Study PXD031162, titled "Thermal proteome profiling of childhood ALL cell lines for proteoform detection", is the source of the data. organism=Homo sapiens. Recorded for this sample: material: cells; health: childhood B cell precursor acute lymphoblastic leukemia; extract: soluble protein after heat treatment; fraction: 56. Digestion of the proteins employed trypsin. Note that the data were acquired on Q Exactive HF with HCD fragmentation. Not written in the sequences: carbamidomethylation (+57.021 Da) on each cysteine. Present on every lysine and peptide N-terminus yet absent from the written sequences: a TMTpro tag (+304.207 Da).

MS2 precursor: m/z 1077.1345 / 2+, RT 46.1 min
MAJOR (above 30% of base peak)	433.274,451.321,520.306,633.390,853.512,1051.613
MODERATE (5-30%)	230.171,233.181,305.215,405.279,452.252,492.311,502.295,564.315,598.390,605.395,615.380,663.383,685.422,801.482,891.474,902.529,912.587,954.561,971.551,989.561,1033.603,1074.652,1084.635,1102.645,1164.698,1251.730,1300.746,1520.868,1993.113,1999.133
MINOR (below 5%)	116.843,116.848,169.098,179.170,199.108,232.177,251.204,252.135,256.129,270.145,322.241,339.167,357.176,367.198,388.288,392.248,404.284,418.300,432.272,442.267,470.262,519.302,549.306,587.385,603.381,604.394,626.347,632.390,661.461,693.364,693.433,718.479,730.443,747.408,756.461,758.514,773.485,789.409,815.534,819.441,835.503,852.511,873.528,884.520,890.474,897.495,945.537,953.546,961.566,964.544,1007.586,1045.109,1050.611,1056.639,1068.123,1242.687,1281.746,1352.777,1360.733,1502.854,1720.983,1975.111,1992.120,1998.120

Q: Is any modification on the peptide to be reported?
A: No.

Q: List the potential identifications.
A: QSLPATSIPTPASFK (prob. 90%)

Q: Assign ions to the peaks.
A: PA internal at 169.10; PT internal at 199.11; PAT-H2O internal at 252.14; PAS internal at 256.13; PAT internal at 270.15; tag ion at 305.22; PATS internal at 357.18; PTPA internal at 367.20; a1 at 405.28; b1 at 433.27; y1 at 451.32; PATSI internal at 470.26; a2 at 492.31; b2-H2O at 502.30; b2 at 520.31; y2 at 598.39; a3 at 605.40; b3-H2O at 615.38; b3 at 633.39; y3 at 685.42; b4 at 730.44; y4 at 756.46; a5 at 773.49; b5 at 801.48; y5-H2O at 835.50; y5 at 853.51; b6-H2O at 884.52; b6 at 902.53; y6 at 954.56; a7 at 961.57; b7-H2O at 971.55; b7 at 989.56; y7-H2O at 1033.60; y7 at 1051.61; prec-H2O^2+ at 1068.12; a8 at 1074.65; b8-H2O at 1084.64; b8 at 1102.65; y8 at 1164.70; y9 at 1251.73; b10 at 1300.75; y10 at 1352.78; y12-H2O at 1502.85; y12 at 1520.87; y14 at 1720.98

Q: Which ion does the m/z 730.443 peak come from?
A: mz=730.443; ion=b4; description=the first 4 residues (QSLP), charge 1+

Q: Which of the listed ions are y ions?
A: y1, y2, y3, y4, y5, y6, y7, y8, y9, y10, y12 and y14.